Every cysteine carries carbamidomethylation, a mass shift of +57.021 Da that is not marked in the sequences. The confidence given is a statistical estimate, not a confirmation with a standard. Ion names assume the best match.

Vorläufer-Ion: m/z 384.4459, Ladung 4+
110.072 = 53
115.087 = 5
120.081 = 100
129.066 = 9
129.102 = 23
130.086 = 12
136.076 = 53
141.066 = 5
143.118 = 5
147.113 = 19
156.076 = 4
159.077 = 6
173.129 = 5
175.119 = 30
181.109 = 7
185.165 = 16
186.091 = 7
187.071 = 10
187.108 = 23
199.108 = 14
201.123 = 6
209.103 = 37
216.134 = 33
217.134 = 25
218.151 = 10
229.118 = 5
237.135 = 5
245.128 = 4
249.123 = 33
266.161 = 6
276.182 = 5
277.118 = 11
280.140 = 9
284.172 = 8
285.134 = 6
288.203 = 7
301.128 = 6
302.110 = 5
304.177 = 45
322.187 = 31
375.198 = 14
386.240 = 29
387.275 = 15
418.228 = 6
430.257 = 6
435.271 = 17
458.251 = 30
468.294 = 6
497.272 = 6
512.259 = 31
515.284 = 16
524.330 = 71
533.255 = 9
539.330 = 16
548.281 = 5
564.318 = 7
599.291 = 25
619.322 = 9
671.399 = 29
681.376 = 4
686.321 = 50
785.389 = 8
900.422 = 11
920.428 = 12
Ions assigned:
mz,ion
110.072,imm(H)
175.119,y1
181.109,a2
209.103,b2
304.177,b3-H2O
322.187,b3
375.198,y3
435.271,b4
512.259,y4
564.318,b5
599.291,y5
686.321,y6
785.389,y7
900.422,y8
Peptide: HALLEADVSSHAER (0.99)
Modified residues: none | Formula: C64H103N21O23 | Theoretical neutral mass: 1533.7536 Da | Precursor mass error: +0.6 ppm | Cleavages seen: 11 of 13 | Neutral mass: 1533.754 Da

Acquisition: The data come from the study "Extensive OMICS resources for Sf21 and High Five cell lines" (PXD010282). Species listed for the study: Spodoptera frugiperda and Trichoplusia ni. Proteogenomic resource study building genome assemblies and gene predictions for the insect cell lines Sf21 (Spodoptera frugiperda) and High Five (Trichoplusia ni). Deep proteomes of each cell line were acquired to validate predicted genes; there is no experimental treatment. Conditions of this sample: strain: Sf21; material: cells; extract: tryptic peptides, high pH reversed-phase prefractionated; method: MaxQuant Andromeda peak list, HCD FTMS. Proteins were cut into peptides with trypsin. Fragment peaks have been charge-reduced to 1+ wherever their charge could be determined.